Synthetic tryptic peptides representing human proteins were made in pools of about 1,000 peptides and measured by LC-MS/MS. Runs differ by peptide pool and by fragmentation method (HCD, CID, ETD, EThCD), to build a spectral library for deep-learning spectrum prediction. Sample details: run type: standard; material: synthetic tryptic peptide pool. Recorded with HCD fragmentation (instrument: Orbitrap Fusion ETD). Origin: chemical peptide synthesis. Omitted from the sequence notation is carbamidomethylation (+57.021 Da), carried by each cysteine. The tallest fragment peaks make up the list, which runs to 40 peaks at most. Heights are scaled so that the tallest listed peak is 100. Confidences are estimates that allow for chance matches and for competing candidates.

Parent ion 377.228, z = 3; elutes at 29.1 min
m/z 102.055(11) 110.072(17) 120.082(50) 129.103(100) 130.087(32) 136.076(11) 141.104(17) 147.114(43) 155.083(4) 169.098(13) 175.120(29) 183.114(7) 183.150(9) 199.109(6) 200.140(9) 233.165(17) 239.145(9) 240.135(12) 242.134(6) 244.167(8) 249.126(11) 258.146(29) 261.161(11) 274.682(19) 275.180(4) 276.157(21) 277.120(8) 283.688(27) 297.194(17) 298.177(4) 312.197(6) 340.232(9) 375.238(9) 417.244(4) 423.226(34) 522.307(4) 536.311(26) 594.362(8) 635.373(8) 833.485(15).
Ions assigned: 147.114 = y(1) +K | 276.157 = y(2) +E | 423.226 = y(3) +F | 536.311 = y(4) +L | 833.485 = y(7) +PTV | 417.244 = y(7)^2+ | 169.098 = b(2) +PA | 297.194 = b(3) +K | 594.362 = b(6) +PTV | 129.103 = y(1)-H2O | 130.087 = y(1)-NH3 | 258.146 = y(2)-H2O | 239.145 = b(5)-H2O^2+ | 141.104 = a(2) | 199.109 = PT internal | 200.140 = AK internal | 233.165 = LF-CO internal | 249.126 = FE-CO internal | 261.161 = LF internal | 277.120 = FE internal | 298.177 = PTV internal | 102.055 = imm. E | 120.082 = imm. F
Best hit: PAKPTVLFEK
Estimated confidence: 0.99
Lower-ranked matches: none in contention
Intensity explained: 72% | Bonds covered: 6 of 9 | Neutral mass: 1128.662 Da | Peptide ends: one end was not made by the enzyme | Stretches of unproven order: P1-A2, P4-V6